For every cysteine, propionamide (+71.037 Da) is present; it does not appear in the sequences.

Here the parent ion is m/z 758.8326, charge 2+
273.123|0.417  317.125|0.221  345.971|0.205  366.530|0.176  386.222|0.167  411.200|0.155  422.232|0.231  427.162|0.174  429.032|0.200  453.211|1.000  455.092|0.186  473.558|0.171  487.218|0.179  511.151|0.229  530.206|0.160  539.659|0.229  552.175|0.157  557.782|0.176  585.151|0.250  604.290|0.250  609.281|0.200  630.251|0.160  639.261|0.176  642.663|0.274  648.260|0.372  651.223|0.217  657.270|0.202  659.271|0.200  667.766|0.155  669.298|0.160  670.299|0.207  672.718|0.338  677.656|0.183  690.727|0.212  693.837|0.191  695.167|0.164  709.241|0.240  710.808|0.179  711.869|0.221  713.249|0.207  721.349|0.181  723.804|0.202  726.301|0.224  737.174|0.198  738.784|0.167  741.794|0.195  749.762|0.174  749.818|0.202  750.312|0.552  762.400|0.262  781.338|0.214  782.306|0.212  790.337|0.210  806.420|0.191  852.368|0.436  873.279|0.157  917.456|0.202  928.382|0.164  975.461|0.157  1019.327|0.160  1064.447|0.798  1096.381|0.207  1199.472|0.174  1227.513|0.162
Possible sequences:
- RYTCGEAPDYDR (90%)
PTMs: only the fixed ones
Formula: C63H93N19O23S
Monoisotopic mass: 1515.6412 Da
Error: +6.2 ppm
Matched intensity: 28%
Bond coverage: 4 of 11
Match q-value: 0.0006
Protein match: Glutathione S-transferase Mu 3 (GSTM3, P21266)
Precursor neutral mass: 1515.651 Da
Peak identities:
453.211 → y3
1064.447 → b9
750.312 → precursor-17(2+)
852.368 → b7
273.123 → y2-17
648.260 → y5-17
781.338 → b6
749.818 → precursor-18(2+)
1227.513 → b10

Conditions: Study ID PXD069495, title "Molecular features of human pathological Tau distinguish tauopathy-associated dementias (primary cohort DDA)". This one is from Homo sapiens. Recorded for this sample: material: cerebral cortex; clinical group: Alzheimer disease; extract: sarkosyl-insoluble fraction. The peptides result from digestion with trypsin. Recorded on timsTOF Pro.